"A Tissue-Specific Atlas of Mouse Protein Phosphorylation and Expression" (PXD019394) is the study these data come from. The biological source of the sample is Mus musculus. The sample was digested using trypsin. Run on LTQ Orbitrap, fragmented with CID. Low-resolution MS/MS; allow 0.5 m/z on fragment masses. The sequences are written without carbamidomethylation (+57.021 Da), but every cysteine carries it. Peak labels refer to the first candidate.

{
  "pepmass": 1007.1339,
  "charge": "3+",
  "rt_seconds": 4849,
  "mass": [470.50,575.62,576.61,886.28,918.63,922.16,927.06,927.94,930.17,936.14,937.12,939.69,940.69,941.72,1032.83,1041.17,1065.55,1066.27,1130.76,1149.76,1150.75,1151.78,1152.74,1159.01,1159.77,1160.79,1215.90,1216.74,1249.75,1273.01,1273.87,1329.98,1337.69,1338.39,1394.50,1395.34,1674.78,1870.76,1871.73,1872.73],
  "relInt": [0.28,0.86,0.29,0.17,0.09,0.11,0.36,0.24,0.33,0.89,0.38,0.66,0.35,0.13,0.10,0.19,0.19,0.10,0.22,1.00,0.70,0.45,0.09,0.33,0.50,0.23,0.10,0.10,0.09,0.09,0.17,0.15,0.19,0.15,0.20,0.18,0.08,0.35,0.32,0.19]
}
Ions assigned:
939.69: y9
470.50: y9²⁺
1149.76: y11
575.62: y11²⁺
1130.76: y21²⁺
1159.01: y22²⁺
1215.90: y23²⁺
1273.01: y24²⁺
1337.69: y25²⁺
1674.78: b15
886.28: b16²⁺
1870.76: b17
936.14: b17²⁺
1041.17: b19²⁺
927.06: b17-H2O²⁺
1394.50: y26²⁺ or a13
940.69: y9 isotope
1150.75: y11 isotope
1871.73: b17 isotope
Assignment: TMLEDLGMDDEGDDDPVPLPNVNAAILK with a sodium ion in place of a proton (+21.982 Da); the site is not settled, probability 0.40
Observed mass: 3018.380 Da